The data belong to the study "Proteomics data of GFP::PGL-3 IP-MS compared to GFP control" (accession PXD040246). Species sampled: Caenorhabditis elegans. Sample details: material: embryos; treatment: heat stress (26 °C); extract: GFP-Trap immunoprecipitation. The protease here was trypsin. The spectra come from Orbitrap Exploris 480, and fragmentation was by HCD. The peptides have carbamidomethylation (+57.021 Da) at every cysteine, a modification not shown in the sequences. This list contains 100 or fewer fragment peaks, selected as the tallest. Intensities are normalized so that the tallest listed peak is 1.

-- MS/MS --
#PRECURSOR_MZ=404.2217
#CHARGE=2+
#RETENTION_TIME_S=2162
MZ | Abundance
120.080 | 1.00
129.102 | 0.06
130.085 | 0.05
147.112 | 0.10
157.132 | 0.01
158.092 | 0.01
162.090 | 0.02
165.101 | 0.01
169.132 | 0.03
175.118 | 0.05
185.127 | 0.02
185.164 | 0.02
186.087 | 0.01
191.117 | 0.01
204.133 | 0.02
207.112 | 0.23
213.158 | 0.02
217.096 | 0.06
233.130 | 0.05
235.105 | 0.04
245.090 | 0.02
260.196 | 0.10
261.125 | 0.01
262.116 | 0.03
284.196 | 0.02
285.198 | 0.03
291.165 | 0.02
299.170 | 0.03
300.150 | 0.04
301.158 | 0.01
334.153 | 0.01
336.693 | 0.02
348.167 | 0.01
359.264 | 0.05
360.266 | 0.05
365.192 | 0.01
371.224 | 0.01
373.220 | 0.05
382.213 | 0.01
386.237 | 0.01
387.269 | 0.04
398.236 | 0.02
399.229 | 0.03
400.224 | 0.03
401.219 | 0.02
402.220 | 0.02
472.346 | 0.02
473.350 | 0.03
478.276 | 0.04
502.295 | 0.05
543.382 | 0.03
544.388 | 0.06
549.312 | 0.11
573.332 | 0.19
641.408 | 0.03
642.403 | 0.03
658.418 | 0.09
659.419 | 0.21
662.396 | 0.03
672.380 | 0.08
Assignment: SFADLVR
P(correct): 0.70
Alternatives: SFADIVR (confidence 0.10)
These differ only by I and L, which have the same mass.
Peak annotations under the best match:
Imm-F 120.080
a2 207.112
y5 573.332
b2-H2O 217.096
y1 175.118
y4 502.295
y3 387.269
b2 235.105
internal-LV-CO 185.164
internal-LV 213.158
y1-NH3 158.092